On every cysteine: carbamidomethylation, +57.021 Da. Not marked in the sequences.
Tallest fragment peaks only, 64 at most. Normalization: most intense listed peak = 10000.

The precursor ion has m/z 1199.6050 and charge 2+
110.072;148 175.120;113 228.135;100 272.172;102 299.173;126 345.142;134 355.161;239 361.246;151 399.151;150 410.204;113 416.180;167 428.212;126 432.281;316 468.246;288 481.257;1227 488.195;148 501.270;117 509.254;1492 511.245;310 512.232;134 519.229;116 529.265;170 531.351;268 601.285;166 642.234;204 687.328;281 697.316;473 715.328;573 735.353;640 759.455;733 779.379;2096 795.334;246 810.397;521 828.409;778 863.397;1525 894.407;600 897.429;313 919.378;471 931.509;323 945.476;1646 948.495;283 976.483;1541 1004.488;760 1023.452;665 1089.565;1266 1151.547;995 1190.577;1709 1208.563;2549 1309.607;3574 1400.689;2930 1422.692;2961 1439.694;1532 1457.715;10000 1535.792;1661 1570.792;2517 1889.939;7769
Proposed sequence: EAVQTDALIGPEENGDLDVATLK
Probability correct: 99%
Mass error: +1.8 ppm; Explained intensity: 38%; Bonds covered: 11 of 22; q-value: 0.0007; Protein match: Co-chaperone GrpE protein (BN1205_081120, B9QES2); Position in protein: 238-260; Protein's organism: Toxoplasma gondii; Order taken from the database: E1-Q4, D6-A7, P11-N14, G15-D16, L17-D18, T21-K23
Fragment matches: {"y3+": 361.25, "y4+": 432.28, "y5+": 531.35, "y7+": 759.46, "y9+": 931.51, "y13+": 1400.69, "y14+": 1457.72, "y15+": 1570.79, "b4+": 428.21, "b5+": 529.27, "b7+": 715.33, "b8+": 828.41, "y14-H2O+": 1439.69, "b4-H2O+": 410.20, "b5-H2O+": 511.25, "b5-NH3+": 512.23, "b7-H2O+": 697.32, "b8-H2O+": 810.40, "a5+": 501.27, "a7+": 687.33, "int. AVQ": 299.17, "int. QTD": 345.14, "int. QTDA": 416.18, "int. PEENGD": 642.23}

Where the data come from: The study covers Homo sapiens and Toxoplasma gondii RH. The sample: strain: RH AP2XII-1 mAID / AP2XI-2 mAID; material: infected human foreskin fibroblast cells; genotype: AP2XII-1 and AP2XI-2 conditional double knockdown (auxin-inducible degron); treatment: indole-3-acetic acid (AP2 depletion); time: 48 h; medium: DMEM with 10% fetal bovine serum. Cleaved with trypsin. Instrument = Q Exactive HF.